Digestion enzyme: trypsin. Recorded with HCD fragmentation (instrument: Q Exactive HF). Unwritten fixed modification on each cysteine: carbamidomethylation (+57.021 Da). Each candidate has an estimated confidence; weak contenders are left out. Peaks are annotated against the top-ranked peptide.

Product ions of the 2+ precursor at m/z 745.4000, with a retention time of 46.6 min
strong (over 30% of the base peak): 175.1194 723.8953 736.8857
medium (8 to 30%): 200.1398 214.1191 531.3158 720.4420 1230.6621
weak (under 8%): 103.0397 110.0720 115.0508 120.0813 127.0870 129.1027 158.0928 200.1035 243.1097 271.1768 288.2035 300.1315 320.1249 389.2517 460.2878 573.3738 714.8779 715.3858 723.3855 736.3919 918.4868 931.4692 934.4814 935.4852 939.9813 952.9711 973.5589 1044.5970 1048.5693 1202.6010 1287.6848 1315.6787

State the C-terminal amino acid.
Arginine, written R.

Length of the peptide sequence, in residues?
It contains 13 residues.

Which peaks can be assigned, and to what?
115.0508 → b1
120.0813 → F immonium
158.0928 → y1-NH3
175.1194 → y1
243.1097 → b2
271.1768 → y2-NH3
288.2035 → y2
300.1315 → b3
389.2517 → y3
460.2878 → y4
531.3158 → y9^2
573.3738 → y5
720.4420 → y6
736.3919 → prec-H2O^2
736.8857 → prec-NH3^2
973.5589 → y8-NH3
1044.5970 → y9-NH3
1202.6010 → b11
1230.6621 → y11-NH3
1287.6848 → a12
1315.6787 → b12

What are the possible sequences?
1. [Carbamyl]-AQGEANRFLATLR - 90%